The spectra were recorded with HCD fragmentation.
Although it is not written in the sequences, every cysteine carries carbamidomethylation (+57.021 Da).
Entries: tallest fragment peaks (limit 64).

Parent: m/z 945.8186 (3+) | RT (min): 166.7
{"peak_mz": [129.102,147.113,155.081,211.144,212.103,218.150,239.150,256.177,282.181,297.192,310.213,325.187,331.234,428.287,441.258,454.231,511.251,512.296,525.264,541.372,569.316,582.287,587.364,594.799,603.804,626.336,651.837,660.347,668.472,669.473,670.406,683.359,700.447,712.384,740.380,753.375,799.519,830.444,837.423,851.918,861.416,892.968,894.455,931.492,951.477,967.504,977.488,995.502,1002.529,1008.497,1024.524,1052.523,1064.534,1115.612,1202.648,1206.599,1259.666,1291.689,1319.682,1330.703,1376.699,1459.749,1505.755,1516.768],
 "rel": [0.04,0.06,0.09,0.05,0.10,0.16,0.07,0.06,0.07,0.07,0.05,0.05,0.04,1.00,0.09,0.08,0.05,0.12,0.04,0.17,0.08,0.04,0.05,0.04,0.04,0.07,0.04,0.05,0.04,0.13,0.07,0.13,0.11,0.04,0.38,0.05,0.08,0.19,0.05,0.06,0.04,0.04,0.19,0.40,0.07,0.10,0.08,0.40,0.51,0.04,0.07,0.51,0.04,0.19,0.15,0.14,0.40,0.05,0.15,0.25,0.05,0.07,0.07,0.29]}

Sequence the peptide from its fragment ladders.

For precursor m/z 945.8186 and charge 3+: neutral mass 2834.434 Da.

y ions in order from the C-terminus, measured from water plus a proton (19.018):
y1 147.113: +128.095 = K
y2 218.150: +71.037 = A
y3 331.234: +113.084 = L/I
y4 428.287: +97.053 = P
y5 541.372: +113.085 = L/I
y7 830.444: +289.072 = possibly C(+57.02) + E (order not shown)
y8 931.492: +101.048 = T
y9 1002.529: +71.037 = A
y10 1115.612: +113.083 = L/I
y11 1202.648: +87.036 = S
y12 1259.666: +57.018 = G
y13 1330.703: +71.037 = A
y14 1459.749: +129.046 = E
y15 1516.768: +57.019 = G
How far from the last y ion to MH+? 1318.67 = an unread stretch

b ions, from the N-terminus, starting at a proton (1.007):
b2 256.177: +255.170 = possibly R + V (order not shown)
b4 441.258: +185.081 = possibly A + N, or G + Q (order not shown)
b5 512.296: +71.038 = A
b6 569.316: +57.020 = G
b7 626.336: +57.020 = G
b8 683.359: +57.023 = G
b9 740.380: +57.021 = G
b11 894.455: +154.075 = possibly G + P (order not shown)
b12 995.502: +101.047 = T
b13 1052.523: +57.021 = G
b15 1206.599: +154.076 = possibly G + P (order not shown)
b16 1319.682: +113.083 = L/I
b17 1376.699: +57.017 = G
b18 1505.755: +129.056 = E

That gives {255.170}{185.081}AGGGG{154.075}TG{154.076}LGEAGSLAT{289.072}LPLAK; these steps do not settle the rest. Mass does not tell L from I, so L stands for either.

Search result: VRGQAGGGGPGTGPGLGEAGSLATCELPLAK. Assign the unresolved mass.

255.170: VR, 255.170 by calculation
185.081: GQ, 185.080 by calculation
154.075: PG, 154.074 by calculation
154.076: PG, 154.074 by calculation
289.072: C(cam)E, 289.073 by calculation
Calculated mass 2834.434 Da; observed 2834.434 Da.

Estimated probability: 99%
What each peak is:
- 129.102: y1-H2O
- 147.113: y1
- 155.081: internal GP
- 211.144: internal LP
- 212.103: internal GGP
- 218.150: y2
- 239.150: b2-NH3
- 256.177: b2
- 282.181: internal PLA
- 325.187: internal GPGL
- 331.234: y3
- 428.287: y4
- 441.258: b4
- 454.231: internal PGLGE
- 512.296: b5
- 525.264: internal PGLGEA
- 541.372: y5
- 569.316: b6
- 594.799: b15-H2O^2+
- 603.804: b15^2+
- 626.336: b7
- 651.837: b16-NH3^2+
- 660.347: b16^2+
- 683.359: b8
- 712.384: a9
- 740.380: b9
- 753.375: b18^2+
- 830.444: y7
- 851.918: b21-H2O^2+
- 894.455: b11
- 931.492: y8
- 967.504: a12
- 977.488: b12-H2O
- 995.502: b12
- 1002.529: y9
- 1024.524: a13
- 1052.523: b13
- 1115.612: y10
- 1202.648: y11
- 1206.599: b15
- 1259.666: y12
- 1291.689: a16
- 1319.682: b16
- 1330.703: y13
- 1376.699: b17
- 1459.749: y14
- 1505.755: b18
- 1516.768: y15